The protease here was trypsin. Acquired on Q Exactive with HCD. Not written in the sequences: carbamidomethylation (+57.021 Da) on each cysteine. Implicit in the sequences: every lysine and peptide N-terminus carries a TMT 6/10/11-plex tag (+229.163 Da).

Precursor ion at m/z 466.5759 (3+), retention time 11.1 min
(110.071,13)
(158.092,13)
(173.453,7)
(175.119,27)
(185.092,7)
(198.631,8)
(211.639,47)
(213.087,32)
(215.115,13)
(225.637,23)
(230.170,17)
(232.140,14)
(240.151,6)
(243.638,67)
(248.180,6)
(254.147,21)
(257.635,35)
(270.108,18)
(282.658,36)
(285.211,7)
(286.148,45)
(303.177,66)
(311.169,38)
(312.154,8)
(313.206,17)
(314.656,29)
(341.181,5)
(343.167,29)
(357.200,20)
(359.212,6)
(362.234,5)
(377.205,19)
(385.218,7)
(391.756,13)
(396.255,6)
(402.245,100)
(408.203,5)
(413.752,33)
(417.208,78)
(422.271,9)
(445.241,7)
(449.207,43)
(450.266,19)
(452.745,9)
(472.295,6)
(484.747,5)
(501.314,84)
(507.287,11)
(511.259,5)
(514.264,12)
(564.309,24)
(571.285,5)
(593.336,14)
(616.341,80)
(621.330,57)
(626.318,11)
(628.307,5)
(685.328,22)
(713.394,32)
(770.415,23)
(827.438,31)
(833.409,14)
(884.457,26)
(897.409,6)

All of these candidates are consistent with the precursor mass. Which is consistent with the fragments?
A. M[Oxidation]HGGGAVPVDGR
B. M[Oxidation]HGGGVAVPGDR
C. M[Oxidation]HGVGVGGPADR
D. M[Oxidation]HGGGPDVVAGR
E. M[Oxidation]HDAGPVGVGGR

D, sequence M[Oxidation]HGGGPDVVAGR. In terms of matched b and y ions, the counts are 17 for A, 16 for B, 9 for C, 23 for D and 8 for E.

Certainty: 0.99
Assigned peaks: Imm-H (110.071); y1-NH3+ (158.092); y1+ (175.119); PD-CO internal (185.092); PD internal (213.087); y2-NH3+ (215.115); intact tag (230.170); y2+ (232.140); b2++ (257.635); GPD internal (270.108); b3++ (286.148); y3+ (303.177); PDV internal (312.154); b4++ (314.656); b5++ (343.167); y7++ (357.200); b1+ (377.205); y4-NH3+ (385.218); y4+ (402.245); precursor-CH4SO+++ (445.241); b7++ (449.207); b2-CH4SO+ (450.266); y5+ (501.314); b3-CH4SO+ (507.287); y11++ (511.259); b2+ (514.264); b4-CH4SO+ (564.309); b3+ (571.285); y6+ (616.341); b5-CH4SO+ (621.330); b4+ (628.307); b5+ (685.328); y7+ (713.394); y8+ (770.415); y9+ (827.438); b7-CH4SO+ (833.409); y10+ (884.457); b7+ (897.409)